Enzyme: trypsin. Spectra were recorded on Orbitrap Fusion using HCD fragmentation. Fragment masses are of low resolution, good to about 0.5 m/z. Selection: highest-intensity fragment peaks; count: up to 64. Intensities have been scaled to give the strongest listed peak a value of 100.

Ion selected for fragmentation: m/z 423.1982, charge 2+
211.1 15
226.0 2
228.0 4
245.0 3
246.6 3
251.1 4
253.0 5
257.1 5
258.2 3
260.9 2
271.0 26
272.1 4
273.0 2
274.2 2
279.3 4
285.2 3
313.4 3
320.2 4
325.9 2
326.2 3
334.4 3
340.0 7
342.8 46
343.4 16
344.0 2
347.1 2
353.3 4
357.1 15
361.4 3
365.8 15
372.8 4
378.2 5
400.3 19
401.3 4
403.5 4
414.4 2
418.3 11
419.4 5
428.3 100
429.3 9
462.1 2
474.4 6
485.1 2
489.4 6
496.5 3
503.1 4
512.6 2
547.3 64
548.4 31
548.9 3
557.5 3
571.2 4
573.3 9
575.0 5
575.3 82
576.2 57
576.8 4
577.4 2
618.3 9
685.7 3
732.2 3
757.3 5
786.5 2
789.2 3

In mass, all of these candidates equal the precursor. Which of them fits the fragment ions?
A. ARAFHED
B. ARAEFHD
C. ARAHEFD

Which one? B, ARAEFHD.

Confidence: 0.98
Fragment assignments: 211.1 b2-NH3, 228.0 b2, 271.0 y2, 400.3 y3-H2O or a4, 418.3 y3, 428.3 b4, 429.3 b4 isotope, 547.3 y4, 548.4 y4 isotope, 575.3 b5, 618.3 y5